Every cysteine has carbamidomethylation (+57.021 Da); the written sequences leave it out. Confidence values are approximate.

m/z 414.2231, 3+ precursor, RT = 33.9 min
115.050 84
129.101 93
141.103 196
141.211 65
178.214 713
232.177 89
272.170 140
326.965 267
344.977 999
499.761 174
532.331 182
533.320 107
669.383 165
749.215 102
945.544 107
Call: K[GG]NSQHFLPR, probability 99%
PTMs: a diglycine remnant of ubiquitin on K1; Formula: C54H85N19O15; Error: +0.2 ppm; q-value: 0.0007; Species: Homo sapiens; Order taken from the database: N2-Q4, F6-L7, P8-R9
Identified fragments:
m/z 532.33: y_4
m/z 499.76: y_8^2
m/z 669.38: y_5
m/z 272.17: y_2

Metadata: The sample derives from Homo sapiens. Experimental condition: strain: HEK293T; material: cells; genotype: mysterin RING finger and RZ finger mutant (H4014N/H4509A) overexpression; extract: K-ε-GG ubiquitin remnant peptide enrichment. The sample was digested using trypsin. Note that the data were acquired on Orbitrap Fusion Lumos with HCD fragmentation.